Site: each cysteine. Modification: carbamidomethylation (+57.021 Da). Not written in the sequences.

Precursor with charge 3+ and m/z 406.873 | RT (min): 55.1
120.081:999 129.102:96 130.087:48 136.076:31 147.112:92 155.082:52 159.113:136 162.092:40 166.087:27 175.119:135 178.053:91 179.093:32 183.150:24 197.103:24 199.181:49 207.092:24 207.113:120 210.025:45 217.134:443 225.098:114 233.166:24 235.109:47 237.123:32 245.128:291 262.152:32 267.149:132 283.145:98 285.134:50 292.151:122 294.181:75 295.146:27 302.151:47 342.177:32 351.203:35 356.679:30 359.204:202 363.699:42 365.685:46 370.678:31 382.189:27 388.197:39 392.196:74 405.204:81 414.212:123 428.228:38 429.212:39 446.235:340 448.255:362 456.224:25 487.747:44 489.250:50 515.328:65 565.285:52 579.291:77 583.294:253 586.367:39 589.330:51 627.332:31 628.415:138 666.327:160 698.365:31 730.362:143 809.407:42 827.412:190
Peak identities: 175.119 [y1]; 262.152 [y2]; 359.204 [y3]; 446.235 [y4]; 583.294 [y5]; 292.151 [y5++]; 730.362 [y6]; 365.685 [y6++]; 827.412 [y7]; 414.212 [y7++]; 487.747 [y8++]; 245.128 [b2]; 392.196 [b3]; 489.250 [b4]; 342.177 [y3-NH3]; 428.228 [y4-H2O]; 429.212 [y4-NH3]; 565.285 [y5-H2O]; 283.145 [y5-H2O++]; 356.679 [y6-H2O++]; 809.407 [y7-H2O]; 405.204 [y7-H2O++]; 217.134 [a2]; 197.103 [internal HS-CO]; 225.098 [internal HS]; 267.149 [internal FF-CO]; 285.134 [internal FH]; 295.146 [internal FF]; 382.189 [internal PFH]; 120.081 [imm(F)]
Sequence: PFFPFHSPSR
Confidence: high
Formula: C60H79N15O13
Explained intensity: 65%
Bonds covered: 8 of 9
Protein: Alpha-crystallin B chain (CRYAB, P02511)
Neutral mass: 1217.597 Da
Residues the ladder does not order: P1-F2

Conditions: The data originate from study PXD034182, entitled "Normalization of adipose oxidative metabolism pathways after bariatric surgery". The sample comes from Homo sapiens. Experimental condition: material: subcutaneous abdominal adipose tissue; clinical group: morbid obesity; time: baseline (at surgery). Protein cleavage by trypsin. Recorded with HCD fragmentation (instrument: Q Exactive HF).